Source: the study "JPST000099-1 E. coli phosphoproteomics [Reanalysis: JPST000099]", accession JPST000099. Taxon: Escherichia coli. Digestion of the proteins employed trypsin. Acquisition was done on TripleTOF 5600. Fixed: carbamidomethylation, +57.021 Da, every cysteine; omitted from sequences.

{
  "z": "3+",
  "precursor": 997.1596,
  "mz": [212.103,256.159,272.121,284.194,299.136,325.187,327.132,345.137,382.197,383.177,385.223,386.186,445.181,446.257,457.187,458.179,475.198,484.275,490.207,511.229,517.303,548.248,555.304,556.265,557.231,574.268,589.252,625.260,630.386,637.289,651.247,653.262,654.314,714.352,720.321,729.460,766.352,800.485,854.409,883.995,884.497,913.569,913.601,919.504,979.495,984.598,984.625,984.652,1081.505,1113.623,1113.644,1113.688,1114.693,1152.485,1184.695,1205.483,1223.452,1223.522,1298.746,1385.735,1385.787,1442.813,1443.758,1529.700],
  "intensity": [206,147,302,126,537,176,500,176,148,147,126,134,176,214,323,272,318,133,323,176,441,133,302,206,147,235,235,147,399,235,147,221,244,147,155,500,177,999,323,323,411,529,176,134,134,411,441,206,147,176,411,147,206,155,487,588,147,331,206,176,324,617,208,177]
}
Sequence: GMNTAVGDEGGYAPNLGSNAEALAVIAEAVK (99%)
Cleavages seen: 16 of 30; Precursor neutral mass: 2988.457 Da; Stretches of unproven order: G1-A5, G7-Y12, P14-L16, E28-K31
Peak identities: 446.257 -> y4, 517.303 -> y5, 630.386 -> y6, 729.460 -> y7, 800.485 -> y8, 913.569 -> y9, 984.598 -> y10, 1113.644 -> y11, 1184.695 -> y12, 1298.746 -> y13, 1385.787 -> y14, 1442.813 -> y15, 883.995 -> y18^2, 919.504 -> y19^2, 475.198 -> b5, 574.268 -> b6, 1152.485 -> b12, 1223.522 -> b13, 457.187 -> b5-18, 458.179 -> b5-17, 556.265 -> b6-18, 557.231 -> b6-17, 1205.483 -> b13-18, 1529.700 -> b16-18, 212.103 -> internal PN, 325.187 -> internal PNL, 884.497 -> y18^2 isotope